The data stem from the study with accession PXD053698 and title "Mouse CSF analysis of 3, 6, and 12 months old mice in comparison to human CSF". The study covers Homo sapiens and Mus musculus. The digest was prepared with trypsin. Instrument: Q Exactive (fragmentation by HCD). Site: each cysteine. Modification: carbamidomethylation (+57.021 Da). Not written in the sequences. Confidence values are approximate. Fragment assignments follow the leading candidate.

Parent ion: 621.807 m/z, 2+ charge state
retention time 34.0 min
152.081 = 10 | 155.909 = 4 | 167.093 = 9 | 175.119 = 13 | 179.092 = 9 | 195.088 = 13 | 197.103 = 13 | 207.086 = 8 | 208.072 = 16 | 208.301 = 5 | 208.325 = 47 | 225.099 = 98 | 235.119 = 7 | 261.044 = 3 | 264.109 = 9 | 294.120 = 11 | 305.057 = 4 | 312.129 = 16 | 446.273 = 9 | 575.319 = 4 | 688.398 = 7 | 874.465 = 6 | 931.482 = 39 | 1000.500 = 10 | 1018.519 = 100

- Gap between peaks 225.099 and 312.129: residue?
  Here the gap is 87.030, a match for serine (S) with its residue mass of 87.032.

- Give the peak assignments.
  175.119: y1 +R | 446.273: y4 +SLA | 575.319: y5 +E | 688.398: y6 +L | 874.465: y8 +GE | 931.482: y9 +G | 1018.519: y10 +S | 225.099: b2 +SH | 312.129: b3 +S | 1000.500: y10-18 | 207.086: b2-18 | 294.120: b3-18 | 197.103: a2

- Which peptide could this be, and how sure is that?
  SHSGGELESLAR
Confidence in the match: 0.99

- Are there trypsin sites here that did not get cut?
  None were missed.

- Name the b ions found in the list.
  b2 and b3.